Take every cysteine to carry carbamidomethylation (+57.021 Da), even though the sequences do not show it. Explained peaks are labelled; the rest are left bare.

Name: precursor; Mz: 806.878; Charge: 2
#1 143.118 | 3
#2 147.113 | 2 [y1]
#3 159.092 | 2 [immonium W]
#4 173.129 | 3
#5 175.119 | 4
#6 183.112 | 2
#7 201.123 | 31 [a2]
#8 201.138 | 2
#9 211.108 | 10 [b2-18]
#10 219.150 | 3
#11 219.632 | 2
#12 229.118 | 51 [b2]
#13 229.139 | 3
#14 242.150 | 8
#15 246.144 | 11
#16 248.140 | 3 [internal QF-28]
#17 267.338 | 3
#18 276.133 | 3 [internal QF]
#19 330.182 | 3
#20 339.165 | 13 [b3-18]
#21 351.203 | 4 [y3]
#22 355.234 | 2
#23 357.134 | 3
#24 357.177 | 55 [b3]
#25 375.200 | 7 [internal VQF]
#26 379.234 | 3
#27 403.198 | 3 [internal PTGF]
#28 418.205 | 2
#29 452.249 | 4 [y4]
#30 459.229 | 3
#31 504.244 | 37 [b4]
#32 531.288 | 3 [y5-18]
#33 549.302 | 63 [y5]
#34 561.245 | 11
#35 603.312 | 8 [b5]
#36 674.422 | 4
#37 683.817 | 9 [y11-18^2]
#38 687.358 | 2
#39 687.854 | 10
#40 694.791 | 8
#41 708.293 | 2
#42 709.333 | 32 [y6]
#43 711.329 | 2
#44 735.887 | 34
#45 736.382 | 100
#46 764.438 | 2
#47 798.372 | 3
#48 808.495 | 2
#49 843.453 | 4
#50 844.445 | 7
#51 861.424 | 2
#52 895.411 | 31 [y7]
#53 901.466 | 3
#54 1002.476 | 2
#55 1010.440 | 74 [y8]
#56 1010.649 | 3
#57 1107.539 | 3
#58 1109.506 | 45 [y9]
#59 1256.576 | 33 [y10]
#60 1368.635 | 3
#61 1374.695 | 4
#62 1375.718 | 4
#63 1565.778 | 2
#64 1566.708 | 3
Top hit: [Acetyl]-SVQFVDWCPTGFK
Confidence: 0.99
Mods: acetylation on the N-terminus | Formula: C75H105N17O21S | Monoisotopic mass: 1611.7392 Da | Intensity explained: 65% | Bond coverage: 10 of 12 | Protein match: Tubulin alpha chain-like 3 (TUBAL3, A6NHL2) | Protein's organism: Homo sapiens | Order taken from the database: S1-V2, G11-F12

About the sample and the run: Sample species: Homo sapiens. Experimental condition: strain: NB4; material: cells; medium: RPMI-1640; method: label-free nanoLC-MS/MS, Q Exactive, Top10 HCD. The experiment used HCD for fragmentation.